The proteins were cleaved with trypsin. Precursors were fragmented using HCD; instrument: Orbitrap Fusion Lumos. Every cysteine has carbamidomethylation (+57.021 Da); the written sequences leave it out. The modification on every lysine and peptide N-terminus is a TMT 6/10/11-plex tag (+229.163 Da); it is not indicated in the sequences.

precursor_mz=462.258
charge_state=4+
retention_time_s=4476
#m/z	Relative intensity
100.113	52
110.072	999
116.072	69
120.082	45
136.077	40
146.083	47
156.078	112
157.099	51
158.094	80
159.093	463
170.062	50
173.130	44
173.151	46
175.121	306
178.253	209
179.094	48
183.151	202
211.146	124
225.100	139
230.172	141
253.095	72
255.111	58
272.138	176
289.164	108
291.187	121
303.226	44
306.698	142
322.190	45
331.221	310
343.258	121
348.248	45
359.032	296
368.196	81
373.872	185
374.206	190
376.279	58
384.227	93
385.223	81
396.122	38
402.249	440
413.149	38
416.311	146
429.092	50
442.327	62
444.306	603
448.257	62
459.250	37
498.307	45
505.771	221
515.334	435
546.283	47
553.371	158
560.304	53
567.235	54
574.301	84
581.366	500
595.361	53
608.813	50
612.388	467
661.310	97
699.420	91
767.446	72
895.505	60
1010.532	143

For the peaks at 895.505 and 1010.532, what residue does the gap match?
The gap equals 115.027 and corresponds to aspartate (D), which has a residue mass of 115.027.

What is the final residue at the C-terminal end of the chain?
Arginine, i.e. R.

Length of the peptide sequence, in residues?
Number of residues: 13.

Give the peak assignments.
- y1 +R, 175.12
- y2 +N, 289.16
- y3 +L, 402.25
- y4 +L, 515.33
- y5 +P, 612.39
- y5++, 306.70
- y6 +S, 699.42
- b1 +T, 331.22
- b2 +I, 444.31
- b3 +H, 581.37
- b3++, 291.19
- b4 +W, 767.45
- b4++, 384.23
- b5 +Q, 895.51
- b5++, 448.26
- b6 +D, 1010.53
- b6++, 505.77
- b7++ +H, 574.30
- y1-NH3, 158.09
- y2-NH3, 272.14
- y3-NH3, 385.22
- y4-NH3, 498.31
- y5-NH3, 595.36
- b8-H2O++, 608.81
- a1, 303.23
- a2, 416.31
- a3, 553.37
- int. PL-CO, 183.15
- int. PL, 211.15
- int. HS, 225.10
- int. DH, 253.10
- int. HWQD, 567.24
- H immonium, 110.07
- W immonium, 159.09
- whole tag, 230.17

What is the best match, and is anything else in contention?
TIHWQDHSPLLNR, 0.99

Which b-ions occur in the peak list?
b1, b2, b3, b4, b5, b6 and b7.

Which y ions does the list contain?
y1, y2, y3, y4, y5 and y6.

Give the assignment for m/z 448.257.
m/z 448.257 corresponds to b5++, i.e. the first 5 residues (TIHWQ), charge 2+.

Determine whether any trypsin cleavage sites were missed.
No.